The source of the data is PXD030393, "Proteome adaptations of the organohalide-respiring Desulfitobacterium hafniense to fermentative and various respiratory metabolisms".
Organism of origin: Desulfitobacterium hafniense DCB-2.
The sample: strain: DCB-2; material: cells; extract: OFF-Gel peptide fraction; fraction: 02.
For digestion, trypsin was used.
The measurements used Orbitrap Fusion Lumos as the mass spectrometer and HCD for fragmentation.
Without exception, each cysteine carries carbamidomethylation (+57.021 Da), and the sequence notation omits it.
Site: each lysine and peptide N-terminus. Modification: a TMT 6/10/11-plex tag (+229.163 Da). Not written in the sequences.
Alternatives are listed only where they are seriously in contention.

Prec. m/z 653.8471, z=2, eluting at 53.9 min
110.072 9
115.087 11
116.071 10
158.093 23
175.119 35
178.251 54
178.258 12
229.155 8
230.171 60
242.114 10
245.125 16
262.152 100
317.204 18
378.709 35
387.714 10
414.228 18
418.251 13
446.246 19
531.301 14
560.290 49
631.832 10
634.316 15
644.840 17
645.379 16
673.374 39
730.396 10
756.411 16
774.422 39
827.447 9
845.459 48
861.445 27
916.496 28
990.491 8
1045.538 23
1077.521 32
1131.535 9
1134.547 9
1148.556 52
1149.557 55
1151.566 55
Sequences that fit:
#1 SENLTAAESR 99%
PTMs: only the fixed ones
Mass error: +5.3 ppm
Share of listed intensity explained: 59%
From protein: Flagellin (Dhaf_4189, B8FTV4)
Species: Desulfitobacterium hafniense
Precursor neutral mass: 1305.680 Da
Residues whose order the peaks leave open: none
Peak annotations:
- y1, 175.119
- y2, 262.152
- y6, 634.316
- y8, 861.445
- y9, 990.491
- b1, 317.204
- b2, 446.246
- b3, 560.290
- b4, 673.374
- b5, 774.422
- b6, 845.459
- b7, 916.496
- b8, 1045.538
- y1-17, 158.093
- y2-17, 245.125
- b5-18, 756.411
- b6-18, 827.447
- a2, 418.251
- a4, 645.379
- p-18(2+), 644.840
- cleaved tag, 230.171